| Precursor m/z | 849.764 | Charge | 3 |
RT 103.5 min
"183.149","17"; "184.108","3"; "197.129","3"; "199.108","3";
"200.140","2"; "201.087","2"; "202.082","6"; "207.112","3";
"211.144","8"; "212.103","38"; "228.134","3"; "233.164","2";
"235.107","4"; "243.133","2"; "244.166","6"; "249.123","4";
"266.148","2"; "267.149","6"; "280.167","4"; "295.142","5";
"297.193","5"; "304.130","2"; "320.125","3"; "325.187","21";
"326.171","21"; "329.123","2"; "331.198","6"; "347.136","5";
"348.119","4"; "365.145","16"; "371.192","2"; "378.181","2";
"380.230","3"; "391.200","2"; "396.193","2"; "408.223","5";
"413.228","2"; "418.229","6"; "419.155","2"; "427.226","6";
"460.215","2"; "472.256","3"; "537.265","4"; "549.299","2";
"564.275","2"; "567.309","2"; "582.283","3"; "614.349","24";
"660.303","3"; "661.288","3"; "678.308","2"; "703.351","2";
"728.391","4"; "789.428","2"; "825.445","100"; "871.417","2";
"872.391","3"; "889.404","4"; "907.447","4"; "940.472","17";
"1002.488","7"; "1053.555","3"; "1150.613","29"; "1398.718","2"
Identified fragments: {"y2 +PK": 244.166, "y3 +S": 331.198, "y4 +S": 418.229, "y6 +PV": 614.349, "y7 +N": 728.391, "y8 +P": 825.445, "y8++": 413.228, "y9 +D": 940.472, "y10 +L": 1053.555, "y11 +P": 1150.613, "y13 +FT": 1398.718, "b2 +NS": 202.082, "b3 +Y": 365.145, "b6 +AEL": 678.308, "b8 +PN": 889.404, "b9 +I": 1002.488, "b3-H2O": 347.136, "b3-NH3": 348.119, "b4-NH3": 419.155, "b6-H2O": 660.303, "b6-NH3": 661.288, "internal-LP-CO": 183.149, "internal-PN-CO": 184.108, "internal-PV": 197.129, "internal-TP": 199.108, "internal-NI-CO": 200.140, "internal-AE": 201.087, "internal-YA-CO": 207.112, "internal-LP": 211.144, "internal-PN": 212.103, "internal-NI": 228.134, "internal-YA": 235.107, "internal-EL": 243.133, "internal-FT": 249.123, "internal-FF-CO": 267.149, "internal-FF": 295.142, "internal-LPN": 325.187, "internal-PLD": 326.171, "internal-PVSS": 371.192, "internal-FFT-H2O": 378.181, "internal-FFT": 396.193, "internal-PNPV": 408.223, "internal-PNIF": 472.256, "internal-PLDPN": 537.265}
Match: NSYAELPNIFFTPLDPNPVSSPK (prob. 99%)
Modifications: none | Chemical formula: C118H175N27O36 | Share of listed intensity explained: 88% | Backbone bonds with an ion: 15 of 22 | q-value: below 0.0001 | Protein's organism: Priestia megaterium | Observed mass: 2546.270 Da | Order taken from the database: N1-S2, A4-L6, P7-N8, F11-T12, P18-V19, P22-K23

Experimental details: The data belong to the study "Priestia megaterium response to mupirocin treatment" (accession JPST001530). The sample was prepared from Priestia megaterium NBRC 15308 = ATCC 14581. Sample details: strain: NBRC 15308 (ATCC 14581). Protease: trypsin. Instrument of acquisition: Q Exactive.